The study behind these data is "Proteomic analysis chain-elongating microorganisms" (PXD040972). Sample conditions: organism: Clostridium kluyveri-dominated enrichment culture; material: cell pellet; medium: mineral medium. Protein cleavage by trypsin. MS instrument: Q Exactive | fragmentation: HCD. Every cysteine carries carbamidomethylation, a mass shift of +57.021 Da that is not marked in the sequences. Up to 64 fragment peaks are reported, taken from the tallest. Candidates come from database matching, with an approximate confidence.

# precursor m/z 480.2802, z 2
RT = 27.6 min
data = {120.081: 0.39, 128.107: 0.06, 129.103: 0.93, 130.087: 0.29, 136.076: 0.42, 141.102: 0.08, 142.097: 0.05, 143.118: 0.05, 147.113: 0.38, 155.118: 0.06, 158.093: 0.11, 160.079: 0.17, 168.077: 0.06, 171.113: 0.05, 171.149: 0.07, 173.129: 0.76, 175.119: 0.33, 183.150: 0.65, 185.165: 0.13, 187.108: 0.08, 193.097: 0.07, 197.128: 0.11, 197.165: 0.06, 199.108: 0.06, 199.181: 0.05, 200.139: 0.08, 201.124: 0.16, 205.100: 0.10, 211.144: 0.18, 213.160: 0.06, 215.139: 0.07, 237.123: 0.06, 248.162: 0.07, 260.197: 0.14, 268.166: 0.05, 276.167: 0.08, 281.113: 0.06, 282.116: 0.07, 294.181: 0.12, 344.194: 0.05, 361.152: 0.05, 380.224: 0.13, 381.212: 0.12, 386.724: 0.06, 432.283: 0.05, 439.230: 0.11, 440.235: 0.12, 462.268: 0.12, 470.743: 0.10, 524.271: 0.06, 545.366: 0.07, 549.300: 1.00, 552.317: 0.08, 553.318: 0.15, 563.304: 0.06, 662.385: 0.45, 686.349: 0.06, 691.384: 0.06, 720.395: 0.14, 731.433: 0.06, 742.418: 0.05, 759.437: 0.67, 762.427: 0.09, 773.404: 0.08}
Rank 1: TVPLSTSVR
ID confidence: 98%
Next best: nothing close
Molecular formula: C41H74N12O14
Calculated monoisotopic mass: 958.5447 Da
Share of listed intensity explained: 36%
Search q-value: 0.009
Neutral mass: 958.546 Da
Order taken from the database: T1-V2, T6-V8
Fragment assignments:
549.300 → y5
173.129 → a2
759.437 → y7
662.385 → y6
175.119 → y1
201.124 → b2
380.224 → y7^2
462.268 → y4
158.093 → y1-NH3
344.194 → y3-NH3
742.418 → y7-NH3